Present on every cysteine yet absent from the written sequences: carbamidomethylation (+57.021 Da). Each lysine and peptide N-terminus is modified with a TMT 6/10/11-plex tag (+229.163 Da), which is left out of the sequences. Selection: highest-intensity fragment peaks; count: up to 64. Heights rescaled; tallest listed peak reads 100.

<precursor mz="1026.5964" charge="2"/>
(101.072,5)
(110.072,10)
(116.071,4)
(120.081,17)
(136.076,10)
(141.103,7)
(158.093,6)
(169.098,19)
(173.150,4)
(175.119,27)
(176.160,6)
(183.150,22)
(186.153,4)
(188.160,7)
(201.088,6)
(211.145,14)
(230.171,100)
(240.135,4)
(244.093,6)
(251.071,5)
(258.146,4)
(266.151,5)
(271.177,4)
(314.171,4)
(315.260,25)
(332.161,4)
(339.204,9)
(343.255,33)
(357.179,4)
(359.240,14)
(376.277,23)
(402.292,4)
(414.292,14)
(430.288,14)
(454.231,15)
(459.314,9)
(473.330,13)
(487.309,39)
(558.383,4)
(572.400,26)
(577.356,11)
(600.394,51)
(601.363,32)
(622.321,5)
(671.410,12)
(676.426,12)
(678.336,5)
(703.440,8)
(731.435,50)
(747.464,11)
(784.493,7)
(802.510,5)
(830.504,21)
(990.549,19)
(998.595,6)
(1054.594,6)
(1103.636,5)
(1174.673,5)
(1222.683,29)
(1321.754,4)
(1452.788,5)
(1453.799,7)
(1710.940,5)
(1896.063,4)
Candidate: LSGIMVPAPIQDLEALR
Assignment confidence: secure, 99%
Modified residues: only the fixed ones
Calculated monoisotopic mass: 2051.1652 Da
Precursor error: +6.4 ppm
Cleavages seen: 10 of 16
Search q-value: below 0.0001
Protein: Ataxin-10 (Atxn10, P28658)
Order taken from the database: P7-A8, P9-D12, L13-E14, A15-L16
Ions assigned: 230.171 [intact tag]; 600.394 [b4]; 731.435 [b5]; 487.309 [b3]; 343.255 [b1]; 601.363 [y5]; 1222.683 [y11]; 175.119 [y1]; 572.400 [a4]; 315.260 [a1]; 183.150 [internal-PI-CO]; 830.504 [b6]; 169.098 [internal-PA]; 454.231 [internal-PIQD]; 430.288 [b2]; 359.240 [y3]; 211.145 [internal-PI]; 459.314 [a3]; 339.204 [internal-PIQ]; 703.440 [a5]; 1453.799 [y13 iso1]; 141.103 [internal-PA-CO]; 244.093 [internal-QD]; 158.093 [y1-NH3]; 998.595 [b8]; 201.088 [internal-EA]; 1054.594 [y9]; 266.151 [internal-PAP]; 101.072 [immonium Q]; 622.321 [internal-PAPIQD]; 802.510 [a6]; 1452.788 [y13]; 1321.754 [y12]; 258.146 [internal-SGI]; 314.171 [internal-LEA]; 357.179 [internal-IQD]; 240.135 [internal-SGI-H2O]; 402.292 [a2]; 271.177 [y2-NH3]

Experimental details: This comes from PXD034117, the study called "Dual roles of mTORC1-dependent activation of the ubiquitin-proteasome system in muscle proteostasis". Biological source: Mus musculus. Peptides were generated by digestion with trypsin. Instrument: Q Exactive HF.